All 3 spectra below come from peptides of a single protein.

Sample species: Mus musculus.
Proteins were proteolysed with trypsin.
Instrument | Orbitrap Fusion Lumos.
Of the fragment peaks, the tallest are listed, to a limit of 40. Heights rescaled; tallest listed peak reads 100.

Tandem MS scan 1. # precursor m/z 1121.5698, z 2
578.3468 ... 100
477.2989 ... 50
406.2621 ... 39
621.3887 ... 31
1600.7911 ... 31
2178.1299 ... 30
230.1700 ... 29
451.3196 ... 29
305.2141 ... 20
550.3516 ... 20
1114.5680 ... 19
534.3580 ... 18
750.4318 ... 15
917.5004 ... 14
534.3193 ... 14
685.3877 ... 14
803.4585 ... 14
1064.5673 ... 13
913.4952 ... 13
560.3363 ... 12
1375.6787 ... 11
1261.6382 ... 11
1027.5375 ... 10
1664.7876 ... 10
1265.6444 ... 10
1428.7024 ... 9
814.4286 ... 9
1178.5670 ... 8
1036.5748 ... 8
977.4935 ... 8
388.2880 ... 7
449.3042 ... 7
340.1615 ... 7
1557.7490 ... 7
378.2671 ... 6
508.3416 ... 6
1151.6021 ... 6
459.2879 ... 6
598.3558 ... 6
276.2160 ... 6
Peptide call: [+304.2071]-TATPQNFSNYESM[+15.9949]K[+304.2071] (prob. 99%)
Marked peaks:
451.3196 y1
598.3558 y2
685.3877 y3
814.4286 y4
977.4935 y5
1178.5670 y7
1664.7876 y11
406.2621 b1
477.2989 b2
578.3468 b3
803.4585 b5
917.5004 b6
1064.5673 b7
1151.6021 b8
1265.6444 b9
1428.7024 b10
1557.7490 b11
534.3580 y2-CH4SO
621.3887 y3-CH4SO
750.4318 y4-CH4SO
913.4952 y5-CH4SO
1027.5375 y6-CH4SO
1114.5680 y7-CH4SO
1261.6382 y8-CH4SO
1375.6787 y9-CH4SO
1600.7911 y11-CH4SO
459.2879 b2-H2O
560.3363 b3-H2O
378.2671 a1
449.3042 a2
550.3516 a3
1036.5748 a7
340.1615 internal PQN
305.2141 whole tag

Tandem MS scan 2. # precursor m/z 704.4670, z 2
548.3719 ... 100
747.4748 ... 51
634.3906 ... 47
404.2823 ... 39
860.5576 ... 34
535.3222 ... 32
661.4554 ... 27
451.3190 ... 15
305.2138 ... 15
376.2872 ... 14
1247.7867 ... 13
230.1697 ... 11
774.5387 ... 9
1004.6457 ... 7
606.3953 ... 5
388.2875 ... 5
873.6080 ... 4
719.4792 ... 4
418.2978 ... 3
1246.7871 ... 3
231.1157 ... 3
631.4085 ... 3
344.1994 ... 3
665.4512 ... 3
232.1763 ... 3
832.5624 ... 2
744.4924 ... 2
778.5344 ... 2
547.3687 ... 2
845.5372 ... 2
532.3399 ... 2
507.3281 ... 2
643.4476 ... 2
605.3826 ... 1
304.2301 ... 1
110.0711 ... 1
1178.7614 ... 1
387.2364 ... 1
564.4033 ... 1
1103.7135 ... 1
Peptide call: [+304.2071]-VMVILPK[+304.2071] (prob. 99%)
Marked peaks:
451.3190 y1
548.3719 y2
661.4554 y3
774.5387 y4
873.6080 y5
1004.6457 y6
404.2823 b1
535.3222 b2
634.3906 b3
747.4748 b4
860.5576 b5
643.4476 y3-H2O
376.2872 a1
507.3281 a2
606.3953 a3
719.4792 a4
832.5624 a5
231.1157 internal MV
344.1994 internal MVI
305.2138 whole tag

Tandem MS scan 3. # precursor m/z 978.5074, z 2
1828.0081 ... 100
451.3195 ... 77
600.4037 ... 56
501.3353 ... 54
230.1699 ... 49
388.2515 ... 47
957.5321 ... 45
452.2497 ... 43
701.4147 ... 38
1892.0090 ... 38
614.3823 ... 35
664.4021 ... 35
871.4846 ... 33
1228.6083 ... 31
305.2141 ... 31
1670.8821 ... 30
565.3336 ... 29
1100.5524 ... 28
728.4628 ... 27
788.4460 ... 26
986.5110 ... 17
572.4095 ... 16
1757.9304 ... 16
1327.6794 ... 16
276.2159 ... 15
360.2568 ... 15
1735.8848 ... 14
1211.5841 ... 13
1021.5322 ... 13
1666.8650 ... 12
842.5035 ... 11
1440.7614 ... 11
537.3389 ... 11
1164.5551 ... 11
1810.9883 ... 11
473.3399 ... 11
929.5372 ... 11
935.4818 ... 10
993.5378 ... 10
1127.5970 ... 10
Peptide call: [+304.2071]-M[+15.9949]LVQNDM[+15.9949]SSYK[+304.2071] (prob. 99%)
Marked peaks:
451.3195 y1
614.3823 y2
701.4147 y3
788.4460 y4
935.4818 y5
1164.5551 y7
452.2497 b1
565.3336 b2
664.4021 b3
1021.5322 b6
871.4846 y5-CH4SO
986.5110 y6-CH4SO
1100.5524 y7-CH4SO
1228.6083 y8-CH4SO
1327.6794 y9-CH4SO
1440.7614 y10-CH4SO
501.3353 b2-CH4SO
600.4037 b3-CH4SO
728.4628 b4-CH4SO
842.5035 b5-CH4SO
957.5321 b6-CH4SO
537.3389 a2
993.5378 a6
305.2141 whole tag

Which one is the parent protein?
Acyl-coenzyme A synthetase ACSM3, mitochondrial (Acsm3, Q3UNX5).

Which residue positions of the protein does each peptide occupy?
TATPQNFSNYESMK (28-41), VMVILPK (117-123), MLVQNDMSSYK (326-336).

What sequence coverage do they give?
Of the 580 residues in the protein, the peptides cover 32, or 6%.